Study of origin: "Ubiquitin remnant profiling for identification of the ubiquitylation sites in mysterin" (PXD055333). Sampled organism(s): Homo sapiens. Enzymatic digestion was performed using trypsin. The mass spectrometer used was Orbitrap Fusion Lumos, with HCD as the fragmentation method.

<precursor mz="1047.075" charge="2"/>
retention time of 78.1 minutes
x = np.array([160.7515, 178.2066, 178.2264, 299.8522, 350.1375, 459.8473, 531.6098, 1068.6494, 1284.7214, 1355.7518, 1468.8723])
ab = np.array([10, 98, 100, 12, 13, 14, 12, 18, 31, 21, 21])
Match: KYDAFLASESLIK(gg)QIPR
Certainty: fairly confident, 90%
Theoretical neutral mass: 2092.1317 Da
Explained intensity: 30%
Backbone bonds with an ion: 4 of 16
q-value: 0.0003
Source protein: Large ribosomal subunit protein uL1 (RPL10A, P62906)
Location: 106-122
Residues the ladder does not order: K1-F5, S8-E9, S10-R17
Marked peaks: {"internal YDA": 350.14, "y8": 1068.65, "y10": 1284.72, "y11": 1355.75, "y12": 1468.87}